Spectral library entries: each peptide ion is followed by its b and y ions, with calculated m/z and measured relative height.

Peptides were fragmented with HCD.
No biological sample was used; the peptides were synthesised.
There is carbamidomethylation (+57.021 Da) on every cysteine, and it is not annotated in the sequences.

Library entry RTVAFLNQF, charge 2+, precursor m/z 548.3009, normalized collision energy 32
166.086,129 (y1+);258.156,12 (b2+);288.169,14 (b5++)
294.145,57 (y2+);344.711,33 (b6++);357.224,57 (b3+)
401.732,24 (b7++);408.188,19 (y3+);428.262,257 (b4+)
465.761,60 (b8++);575.330,999 (b5+);688.414,546 (b6+)
802.457,408 (b7+);930.516,117 (b8+)

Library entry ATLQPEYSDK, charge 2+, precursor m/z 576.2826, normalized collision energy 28
147.113,11 (y1+);173.092,95 (b2+);262.140,13 (y2+)
286.176,27 (b3+);349.172,41 (y3+);369.669,22 (y6++)
414.235,65 (b4+);433.698,12 (y7++);490.240,28 (y8++)
512.235,61 (y4+);540.764,10 (y9++);640.330,1 (b6+)
641.278,20 (y5+);738.330,999 (y6+);803.393,1 (b7+)
866.389,104 (y7+);890.425,1 (b8+);979.473,104 (y8+)
1080.521,5 (y9+)

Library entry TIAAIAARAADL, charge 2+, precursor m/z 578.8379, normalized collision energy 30
132.102,91 (y1+);215.139,483 (b2+);247.129,81 (y2+)
286.176,330 (b3+);357.213,262 (b4+);400.735,34 (y8++)
470.297,35 (b5+);545.304,60 (y5+);616.341,214 (y6+)
687.378,614 (y7+);800.462,376 (y8+);839.510,17 (b9+)
871.500,339 (y9+);910.547,83 (b10+);942.537,999 (y10+)
1025.574,43 (b11+)

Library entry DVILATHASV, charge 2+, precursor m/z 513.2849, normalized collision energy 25
118.086,89 (y1+);205.118,60 (y2+);215.103,729 (b2+)
276.155,12 (y3+);328.187,592 (b3+);349.695,26 (y7++)
375.711,11 (b7++);406.237,476 (y8++);411.229,14 (b8++)
413.214,95 (y4+);441.271,137 (b4+);454.745,28 (b9++)
455.771,10 (y9++);512.308,54 (b5+);514.262,189 (y5+)
585.299,679 (y6+);613.356,9 (b6+);698.383,999 (y7+)
750.414,24 (b7+);811.467,639 (y8+);821.452,76 (b8+)
908.484,137 (b9+)

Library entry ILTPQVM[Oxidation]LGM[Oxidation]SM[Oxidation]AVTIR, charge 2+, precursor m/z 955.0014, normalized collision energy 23
175.119,30 (y1+);227.175,28 (b2+);288.203,10 (y2+)
328.223,28 (b3+);389.251,67 (y3+);488.319,14 (y4+)
553.334,12 (b5+);559.356,10 (y5+);652.403,32 (b6+)
706.392,3 (y6+);742.867,4 (y13++);791.393,999 (y14++)
793.424,17 (y7+);799.438,16 (b7+);841.917,315 (y15++)
898.459,12 (y16++);912.522,26 (b8+);940.459,15 (y8+)
969.544,4 (b9+);997.481,69 (y9+);1110.565,33 (y10+)
1116.579,8 (b10+);1257.600,60 (y11+);1356.668,33 (y12+)
1421.684,7 (b13+);1520.752,33 (b14+);1581.780,42 (y14+)
1682.827,4 (y15+);1734.884,10 (b16+)

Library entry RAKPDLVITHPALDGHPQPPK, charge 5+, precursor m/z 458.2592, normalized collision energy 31
147.113,192 (y1+);171.113,29 (y3++);227.150,12 (b4++)
228.146,29 (b2+);244.166,222 (y2+);283.668,487 (y5++)
284.664,162 (b5++);332.206,28 (b9+++);341.218,999 (y3+)
352.198,58 (y6++);356.240,121 (b3+);377.893,82 (b10+++)
380.709,101 (y7++);386.208,506 (y11+++);390.740,167 (b7++)
410.244,28 (b11+++);431.895,57 (y12+++);433.923,110 (b12+++)
438.222,62 (y8++);447.282,54 (b8++);469.277,24 (y4+)
494.764,143 (y9++);497.806,84 (b9++);503.272,61 (y14+++)
509.960,86 (b14+++);528.967,103 (b15+++);530.283,228 (y10++)
536.295,31 (y15+++);566.330,609 (y5+);566.335,609 (b10++)
568.320,136 (b5+);574.653,102 (b16+++);578.809,231 (y11++)
612.332,25 (y17+++);614.862,23 (b11++);647.339,29 (y12++)
649.690,55 (b18+++);650.380,89 (b12++);697.862,26 (y13++)
703.389,36 (y6+);754.404,25 (y14++);760.410,46 (y7+)
764.436,46 (b14++);780.473,63 (b7+);792.946,182 (b15++)
875.437,42 (y8+);893.557,36 (b8+);988.521,30 (y9+)
994.604,80 (b9+);1131.663,24 (b10+)

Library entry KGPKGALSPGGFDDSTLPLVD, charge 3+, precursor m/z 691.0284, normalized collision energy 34
134.045,192 (y1+);186.124,30 (b2+);233.113,780 (y2+)
283.176,26 (b3+);326.711,14 (b7++);346.197,48 (y3+)
370.227,18 (b8++);411.271,78 (b4+);418.753,30 (b9++)
443.250,733 (y4+);447.264,20 (b10++);468.293,33 (b5+)
475.775,95 (b11++);539.330,69 (b6+);549.309,128 (b12++)
556.334,30 (y5+);606.822,187 (b13++);652.414,187 (b7+)
664.336,406 (b14++);707.852,234 (b15++);739.446,549 (b8+)
758.376,717 (b16++);814.918,999 (b17++);836.499,54 (b9+)
863.444,208 (b18++);893.520,45 (b10+);919.986,172 (b19++)
950.542,96 (b11+);1097.610,31 (b12+);1212.637,38 (b13+)
1327.664,18 (b14+)

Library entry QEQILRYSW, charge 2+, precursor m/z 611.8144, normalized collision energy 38
205.097,339 (y1+);258.108,220 (b2+);292.129,253 (y2+)
386.167,102 (b3+);455.193,40 (y3+);509.769,258 (b8++)
611.294,526 (y4+);724.378,999 (y5+);768.436,51 (b6+)
837.462,705 (y6+);965.520,724 (y7+);1018.532,59 (b8+)
1094.563,182 (y8+)

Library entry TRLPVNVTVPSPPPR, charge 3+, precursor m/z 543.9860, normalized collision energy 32
175.119,23 (y1+);186.124,14 (b3++);233.642,188 (y4++)
234.650,23 (b4++);258.156,14 (b2+);272.172,11 (y2+)
277.158,9 (y5++);325.685,201 (y6++);341.206,66 (b6++)
369.224,45 (y3+);371.240,36 (b3+);375.219,12 (y7++)
390.740,61 (b7++);441.264,62 (b8++);466.277,256 (y4+)
468.293,20 (b4+);490.798,5 (b9++);553.309,88 (y5+)
567.361,115 (b5+);650.362,999 (y6+);681.404,230 (b6+)
749.430,47 (y7+);780.473,58 (b7+);850.478,38 (y8+)
881.520,103 (b8+);980.589,106 (b9+)

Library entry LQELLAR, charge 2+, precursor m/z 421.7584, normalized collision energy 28
175.119,82 (y1+);236.666,44 (y4++);242.150,309 (b2+)
246.156,107 (y2+);359.240,133 (y3+);365.216,40 (y6++)
371.193,68 (b3+);472.324,211 (y4+);484.277,28 (b4+)
601.367,999 (y5+);729.425,233 (y6+)

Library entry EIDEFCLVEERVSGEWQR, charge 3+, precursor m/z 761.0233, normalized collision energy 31
175.119,270 (y1+);243.134,185 (b2+);245.132,61 (y3++)
358.161,117 (b3+);489.257,180 (y3+);509.265,139 (y8++)
573.786,280 (y9++);638.307,559 (y10++);675.321,47 (y5+)
687.842,593 (y11++);744.384,705 (y12++);824.399,999 (y13++)
897.933,626 (y14++);962.455,233 (y15++);1019.968,560 (y16++)

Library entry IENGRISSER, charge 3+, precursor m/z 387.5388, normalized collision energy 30
175.119,218 (y1+);243.134,38 (b2+);374.209,8 (y6++)
391.194,25 (y3+);402.720,71 (y7++);459.741,634 (y8++)
478.226,90 (y4+);524.263,999 (y9++);591.310,83 (y5+)

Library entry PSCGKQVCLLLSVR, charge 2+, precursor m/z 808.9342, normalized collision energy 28
175.119,455 (y1+);274.187,151 (y2+);345.123,152 (b3+)
361.219,366 (y3+);402.144,151 (b4+);474.303,190 (y4+)
530.239,488 (b5+);658.298,259 (b6+);716.892,912 (y12++)
757.366,320 (b7+);760.408,580 (y13++);860.502,546 (y7+)
959.571,585 (y8+);1087.629,999 (y9+);1215.724,167 (y10+)
1256.649,183 (b11+);1272.746,294 (y11+)